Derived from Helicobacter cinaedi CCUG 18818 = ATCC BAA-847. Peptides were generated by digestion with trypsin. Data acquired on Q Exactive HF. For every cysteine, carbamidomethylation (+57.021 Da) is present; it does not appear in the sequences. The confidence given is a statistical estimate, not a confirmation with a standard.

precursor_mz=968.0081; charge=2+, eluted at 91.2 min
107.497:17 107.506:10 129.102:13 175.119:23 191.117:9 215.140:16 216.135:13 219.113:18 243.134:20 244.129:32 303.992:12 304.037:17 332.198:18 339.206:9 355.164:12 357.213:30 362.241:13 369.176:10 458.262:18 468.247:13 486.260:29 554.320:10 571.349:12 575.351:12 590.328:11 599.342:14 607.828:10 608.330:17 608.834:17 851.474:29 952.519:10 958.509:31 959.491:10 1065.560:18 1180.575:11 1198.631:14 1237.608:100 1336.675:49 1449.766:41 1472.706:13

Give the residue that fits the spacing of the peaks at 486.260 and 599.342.
Delta = 113.082; match: leucine or isoleucine (L/I) (residue mass 113.084).

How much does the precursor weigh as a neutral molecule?
Using (m/z − 1.00728) × 2, the mass is 1934.002 Da.

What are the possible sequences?
LESGVLVGDVDFENVSKK
Assignment confidence: firm
Runners-up: none in contention

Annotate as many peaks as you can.
362.241 y3, 575.351 y5, 851.474 y7, 1065.560 y9, 1180.575 y10, 1237.608 y11, 1336.675 y12, 1449.766 y13, 243.134 b2, 486.260 b5, 599.342 b6, 129.102 y1-H2O, 369.176 b4-H2O, 468.247 b5-H2O, 215.140 a2, 458.262 a5, 571.349 a6, 959.491 precursor-NH3^2, 216.135 internal SK, 244.129 internal SGV, 357.213 internal SGVL

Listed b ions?
b2, b5 and b6.

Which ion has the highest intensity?
The m/z 1237.608 peak is y11, meaning the last 11 residues (GDVDFENVSKK), charge 1+.

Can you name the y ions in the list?
y3, y5, y7, y9, y10, y11, y12 and y13.

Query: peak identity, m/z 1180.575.
What appears at m/z 1180.575 is y10, namely the last 10 residues (DVDFENVSKK), charge 1+.